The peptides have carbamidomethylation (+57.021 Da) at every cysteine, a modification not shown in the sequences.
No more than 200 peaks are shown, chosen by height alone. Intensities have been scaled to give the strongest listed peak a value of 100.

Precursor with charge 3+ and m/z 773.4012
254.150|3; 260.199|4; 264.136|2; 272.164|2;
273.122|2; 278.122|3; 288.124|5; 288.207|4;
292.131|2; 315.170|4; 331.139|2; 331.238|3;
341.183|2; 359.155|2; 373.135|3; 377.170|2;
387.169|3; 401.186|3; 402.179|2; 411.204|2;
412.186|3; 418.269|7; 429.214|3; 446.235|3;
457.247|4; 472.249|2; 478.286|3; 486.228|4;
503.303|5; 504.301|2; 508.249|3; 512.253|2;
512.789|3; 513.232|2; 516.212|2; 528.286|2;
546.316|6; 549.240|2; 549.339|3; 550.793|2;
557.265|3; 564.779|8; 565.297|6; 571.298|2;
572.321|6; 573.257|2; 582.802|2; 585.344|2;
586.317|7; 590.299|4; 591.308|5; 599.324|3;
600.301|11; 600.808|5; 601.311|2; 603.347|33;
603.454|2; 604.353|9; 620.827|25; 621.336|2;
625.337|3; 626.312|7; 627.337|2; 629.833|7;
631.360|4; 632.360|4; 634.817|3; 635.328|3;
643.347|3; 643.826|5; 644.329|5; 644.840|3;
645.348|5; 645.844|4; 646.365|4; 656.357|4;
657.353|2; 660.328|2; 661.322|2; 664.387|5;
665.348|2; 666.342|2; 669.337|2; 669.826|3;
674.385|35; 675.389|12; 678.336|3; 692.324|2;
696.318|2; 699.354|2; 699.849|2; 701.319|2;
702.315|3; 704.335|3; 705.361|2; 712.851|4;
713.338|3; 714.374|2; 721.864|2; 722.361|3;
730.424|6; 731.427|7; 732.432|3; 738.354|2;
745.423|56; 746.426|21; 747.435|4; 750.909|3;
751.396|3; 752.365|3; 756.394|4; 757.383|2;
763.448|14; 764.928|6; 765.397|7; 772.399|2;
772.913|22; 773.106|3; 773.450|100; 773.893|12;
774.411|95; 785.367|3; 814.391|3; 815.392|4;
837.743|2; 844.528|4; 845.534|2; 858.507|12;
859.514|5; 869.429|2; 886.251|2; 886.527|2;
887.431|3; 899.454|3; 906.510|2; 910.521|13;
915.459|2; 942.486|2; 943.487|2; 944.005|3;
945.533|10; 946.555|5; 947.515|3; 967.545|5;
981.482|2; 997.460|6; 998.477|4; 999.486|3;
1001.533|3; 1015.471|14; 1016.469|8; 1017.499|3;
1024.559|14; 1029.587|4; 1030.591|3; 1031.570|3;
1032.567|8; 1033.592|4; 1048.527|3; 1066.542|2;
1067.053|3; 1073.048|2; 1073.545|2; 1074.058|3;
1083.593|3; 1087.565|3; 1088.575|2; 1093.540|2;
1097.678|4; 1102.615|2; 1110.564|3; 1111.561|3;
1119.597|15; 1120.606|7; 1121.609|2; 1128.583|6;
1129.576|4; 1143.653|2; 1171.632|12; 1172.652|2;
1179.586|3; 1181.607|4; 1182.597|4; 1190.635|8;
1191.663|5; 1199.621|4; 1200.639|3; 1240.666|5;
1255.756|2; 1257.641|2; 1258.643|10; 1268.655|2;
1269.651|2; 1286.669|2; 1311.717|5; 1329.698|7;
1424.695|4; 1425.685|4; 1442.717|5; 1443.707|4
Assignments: 260.199 y2; 331.238 y3; 418.269 y4; 546.316 y5; 603.347 y6; 674.385 y7; 745.423 y8; 858.507 y9; 945.533 y10; 1032.567 y11; 1119.597 y12; 1190.635 y13; 1087.565 y22^2; 315.170 b4; 429.214 b5; 643.347 b7; 1015.471 b10; 585.344 y6-H2O; 586.317 y6-NH3; 1172.652 y13-H2O; 411.204 b5-H2O; 412.186 b5-NH3; 512.253 b6-H2O; 513.232 b6-NH3; 625.337 b7-H2O; 626.312 b7-NH3; 997.460 b10-H2O; 1110.564 b11-H2O; 273.122 GNT internal; 373.135 DEQ internal; 604.353 y6+i; 675.389 y7+i; 746.426 y8+i; 747.435 y8+2i; 859.514 y9+i; 1016.469 b10+i; 1111.561 b11-H2O+i; 1120.606 y12+i; 1121.609 y12+2i
Potential peptides: {"GSLGNTIDEQLASSSLAAGQSALK": 0.99}
PTMs: none; Matched intensity: 30%; Bond coverage: 17 of 23; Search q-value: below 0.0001; From protein: FHA domain/tetratricopeptide repeat protein (MXAN_2520, Q1D9D4); Residues: 598-621; Taxon: Myxococcus xanthus; Neutral mass: 2317.182 Da

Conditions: The sample was sourced from Myxococcus xanthus DK 1622. Sample conditions: strain: DK1622 background; material: cells. Proteins were proteolysed with trypsin. Spectra were acquired by HCD fragmentation; the instrument was Orbitrap Exploris 480.